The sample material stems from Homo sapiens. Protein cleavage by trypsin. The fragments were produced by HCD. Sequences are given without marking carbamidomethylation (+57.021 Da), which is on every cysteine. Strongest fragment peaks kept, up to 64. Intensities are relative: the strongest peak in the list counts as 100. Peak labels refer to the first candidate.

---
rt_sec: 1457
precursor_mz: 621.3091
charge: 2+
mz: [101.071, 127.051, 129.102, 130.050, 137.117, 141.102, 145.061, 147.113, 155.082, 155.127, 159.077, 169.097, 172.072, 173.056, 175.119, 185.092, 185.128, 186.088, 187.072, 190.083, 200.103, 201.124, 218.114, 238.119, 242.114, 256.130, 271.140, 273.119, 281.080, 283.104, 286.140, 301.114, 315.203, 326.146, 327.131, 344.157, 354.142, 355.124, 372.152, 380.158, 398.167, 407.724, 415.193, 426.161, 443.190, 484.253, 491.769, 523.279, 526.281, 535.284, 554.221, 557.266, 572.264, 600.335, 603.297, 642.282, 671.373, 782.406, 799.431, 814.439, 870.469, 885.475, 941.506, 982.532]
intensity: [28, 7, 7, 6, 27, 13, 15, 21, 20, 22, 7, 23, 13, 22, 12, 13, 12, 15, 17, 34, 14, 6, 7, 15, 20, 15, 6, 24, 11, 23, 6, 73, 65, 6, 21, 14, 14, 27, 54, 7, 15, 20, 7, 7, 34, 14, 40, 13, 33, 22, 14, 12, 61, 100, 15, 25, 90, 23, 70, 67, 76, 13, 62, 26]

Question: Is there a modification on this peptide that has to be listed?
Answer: Yes, the peptide carries deamidation on N1.

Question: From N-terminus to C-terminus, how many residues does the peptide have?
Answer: Number of residues: 13.

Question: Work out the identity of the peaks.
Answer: 147.113 y1 | 315.203 y3 | 600.335 y6 | 671.373 y7 | 799.431 y8 | 870.469 y9 | 941.506 y10 | 535.284 y11²⁺ | 173.056 b2 | 301.114 b3 | 372.152 b4 | 443.190 b5 | 642.282 b7 | 129.102 y1-H2O | 201.124 y2-NH3 | 782.406 y8-NH3 | 526.281 y11-H2O²⁺ | 283.104 b3-H2O | 354.142 b4-H2O | 355.124 b4-NH3 | 426.161 b5-NH3 | 554.221 b6-NH3 | 145.061 a2 | 273.119 a3 | 344.157 a4 | 415.193 a5 | 141.102 int AP-CO | 169.097 int AP | 185.092 int PS | 186.088 int GQ | 200.103 int QA | 238.119 int APS-H2O | 256.130 int APS | 271.140 int QAA | 286.140 int PST | 101.071 imm. Q

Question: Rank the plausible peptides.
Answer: N[Deamidated]GQAAQAPSTPAK
Certainty: 95%
Could also be: none found

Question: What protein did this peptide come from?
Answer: Serine/threonine-protein kinase BRSK2 (BRSK2, Q8IWQ3), residues 682 to 694.

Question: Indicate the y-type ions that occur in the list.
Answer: y1, y3, y6, y7, y8, y9, y10 and y11.

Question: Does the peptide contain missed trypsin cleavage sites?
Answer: Count: 0.

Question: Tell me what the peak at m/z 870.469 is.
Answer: That's y9 at m/z 870.469, in other words the last 9 residues (AQAPSTPAK), charge 1+.